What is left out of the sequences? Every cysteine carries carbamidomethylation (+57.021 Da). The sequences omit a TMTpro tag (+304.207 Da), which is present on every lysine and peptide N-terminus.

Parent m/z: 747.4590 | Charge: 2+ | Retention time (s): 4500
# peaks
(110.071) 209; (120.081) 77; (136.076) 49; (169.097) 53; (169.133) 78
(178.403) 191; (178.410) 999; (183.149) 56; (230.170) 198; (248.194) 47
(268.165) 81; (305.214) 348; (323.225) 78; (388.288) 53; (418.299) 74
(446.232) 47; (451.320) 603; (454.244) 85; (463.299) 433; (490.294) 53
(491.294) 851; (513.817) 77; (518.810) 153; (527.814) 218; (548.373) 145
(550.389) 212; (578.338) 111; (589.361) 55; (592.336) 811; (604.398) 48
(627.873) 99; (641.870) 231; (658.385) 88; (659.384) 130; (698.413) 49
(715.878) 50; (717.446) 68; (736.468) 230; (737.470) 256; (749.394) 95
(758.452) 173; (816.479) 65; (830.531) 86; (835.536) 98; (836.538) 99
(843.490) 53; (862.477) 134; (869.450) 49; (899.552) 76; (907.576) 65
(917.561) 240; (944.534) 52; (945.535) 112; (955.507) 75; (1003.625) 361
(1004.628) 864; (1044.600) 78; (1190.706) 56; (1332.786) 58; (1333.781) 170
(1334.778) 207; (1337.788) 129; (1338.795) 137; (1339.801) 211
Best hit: WPAVWVK, secure
Mods: only the fixed ones | Elemental formula: C62[13C]14H114N12[15N]4O14 | Intensity explained: 33% | Bond coverage: 5 of 6 | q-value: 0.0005 | Protein match: Serine incorporator 3 (SERINC3, Q13530) | Location: 440-446 | Taxon: Homo sapiens | Neutral mass: 1492.903 Da | Residues the ladder does not order: P2-A3
Peak assignments: internal PAV at 268.165, intact tag at 305.214, y1 at 451.320, internal PAVW at 454.244, a1 at 463.299, b1 at 491.294, y2 at 550.389, b3 at 659.384, y3 at 736.468, b4 at 758.452, y4 at 835.536, y4 isotope at 836.538, b5 at 944.534, y6 at 1003.625

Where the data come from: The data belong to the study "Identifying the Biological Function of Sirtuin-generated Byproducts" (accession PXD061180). This one is from Homo sapiens. The sample: strain: HCT116; material: cell lysate; extract: soluble fraction after 48-58 °C heat gradient; multiplexed treatments: water control, O-acetyl-ADP-ribose, ADP-ribose, nicotinamide, NAD, AMP (1 mM each). enzyme=trypsin. Measured on Orbitrap Fusion Lumos (HCD).